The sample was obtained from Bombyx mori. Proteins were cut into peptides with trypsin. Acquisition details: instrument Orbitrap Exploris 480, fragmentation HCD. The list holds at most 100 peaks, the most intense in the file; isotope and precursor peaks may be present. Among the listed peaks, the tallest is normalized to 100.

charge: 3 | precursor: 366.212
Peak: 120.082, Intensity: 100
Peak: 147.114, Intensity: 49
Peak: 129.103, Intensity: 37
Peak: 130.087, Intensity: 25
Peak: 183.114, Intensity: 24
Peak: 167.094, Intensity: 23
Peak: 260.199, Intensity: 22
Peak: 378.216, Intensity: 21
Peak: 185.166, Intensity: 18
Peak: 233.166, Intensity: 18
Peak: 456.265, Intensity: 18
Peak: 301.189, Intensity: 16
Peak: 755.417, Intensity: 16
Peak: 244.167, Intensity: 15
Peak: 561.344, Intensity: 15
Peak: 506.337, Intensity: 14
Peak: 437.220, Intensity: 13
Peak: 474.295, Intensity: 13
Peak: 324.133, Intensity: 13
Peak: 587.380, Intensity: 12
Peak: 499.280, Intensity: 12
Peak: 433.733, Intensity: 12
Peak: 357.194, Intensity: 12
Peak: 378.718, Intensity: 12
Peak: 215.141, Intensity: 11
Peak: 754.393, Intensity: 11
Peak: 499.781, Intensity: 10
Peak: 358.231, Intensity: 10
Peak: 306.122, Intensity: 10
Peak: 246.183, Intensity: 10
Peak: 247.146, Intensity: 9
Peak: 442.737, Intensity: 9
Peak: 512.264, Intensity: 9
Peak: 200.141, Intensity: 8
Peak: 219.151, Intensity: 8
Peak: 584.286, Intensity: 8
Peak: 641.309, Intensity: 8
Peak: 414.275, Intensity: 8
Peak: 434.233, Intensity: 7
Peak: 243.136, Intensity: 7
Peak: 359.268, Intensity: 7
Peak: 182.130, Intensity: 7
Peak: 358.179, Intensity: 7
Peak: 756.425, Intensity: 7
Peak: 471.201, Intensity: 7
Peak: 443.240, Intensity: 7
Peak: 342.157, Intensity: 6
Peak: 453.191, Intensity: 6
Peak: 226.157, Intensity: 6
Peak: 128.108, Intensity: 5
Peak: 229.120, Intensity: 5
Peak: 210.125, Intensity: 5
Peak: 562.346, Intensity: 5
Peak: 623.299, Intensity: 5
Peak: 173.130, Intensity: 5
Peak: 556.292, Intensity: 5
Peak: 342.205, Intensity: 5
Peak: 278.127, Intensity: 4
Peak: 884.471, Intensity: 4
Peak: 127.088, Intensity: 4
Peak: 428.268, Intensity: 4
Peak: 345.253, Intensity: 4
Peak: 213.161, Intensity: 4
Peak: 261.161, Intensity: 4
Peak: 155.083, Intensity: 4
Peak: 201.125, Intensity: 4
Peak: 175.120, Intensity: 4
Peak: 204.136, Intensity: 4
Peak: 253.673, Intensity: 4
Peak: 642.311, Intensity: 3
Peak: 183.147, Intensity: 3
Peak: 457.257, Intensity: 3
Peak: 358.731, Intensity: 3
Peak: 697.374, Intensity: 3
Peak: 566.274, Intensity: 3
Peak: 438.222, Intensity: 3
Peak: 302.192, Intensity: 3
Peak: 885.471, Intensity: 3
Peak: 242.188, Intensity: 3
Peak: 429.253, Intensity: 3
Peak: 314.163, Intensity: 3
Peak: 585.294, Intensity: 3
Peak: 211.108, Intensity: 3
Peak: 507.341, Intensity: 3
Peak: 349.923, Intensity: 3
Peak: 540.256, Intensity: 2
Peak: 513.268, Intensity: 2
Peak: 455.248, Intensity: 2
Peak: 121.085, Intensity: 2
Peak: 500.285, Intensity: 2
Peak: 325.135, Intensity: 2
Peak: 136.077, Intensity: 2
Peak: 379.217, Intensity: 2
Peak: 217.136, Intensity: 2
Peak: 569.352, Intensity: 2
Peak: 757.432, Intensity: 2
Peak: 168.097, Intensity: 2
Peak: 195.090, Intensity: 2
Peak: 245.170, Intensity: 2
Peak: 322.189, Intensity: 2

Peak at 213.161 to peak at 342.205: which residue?
Subtraction gives 129.044, which matches the residue mass of glutamate (E) (129.043).

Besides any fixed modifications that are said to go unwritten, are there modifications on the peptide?
Yes. To be listed: carbamidomethylation on H4.

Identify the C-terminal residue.
It is lysine (K).

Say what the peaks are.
{"147.11": "y1 +K", "244.17": "y2 +P", "301.19": "y3 +G", "414.28": "y4 +L", "561.34": "y5 +F", "378.22": "y6^2 +H[+57.0215]", "884.47": "y7 +E", "442.74": "y7^2", "499.28": "y8^2 +L", "213.16": "b2 +VL", "342.21": "b3 +E", "129.10": "y1-H2O", "130.09": "y1-NH3", "226.16": "y2-H2O", "433.73": "y7-H2O^2", "185.17": "a2", "437.22": "internal-LEH[+57.0215]", "453.19": "internal-EH[+57.0215]F-H2O", "471.20": "internal-EH[+57.0215]F", "512.26": "internal-H[+57.0215]FLG", "584.29": "internal-LEH[+57.0215]F", "120.08": "F immonium", "121.09": "F immonium M+1", "245.17": "y2 M+1", "302.19": "y3 M+1", "378.72": "y6^2 M+1", "379.22": "y6^2 M+2", "434.23": "y7-H2O^2 M+1", "438.22": "internal-LEH[+57.0215] M+1", "443.24": "y7^2 M+1", "499.78": "y8^2 M+1", "500.29": "y8^2 M+2", "513.27": "internal-H[+57.0215]FLG M+1", "562.35": "y5 M+1", "585.29": "internal-LEH[+57.0215]F M+1", "885.47": "y7 M+1"}

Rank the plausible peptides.
VLEH[+57.0215]FLGPK (high)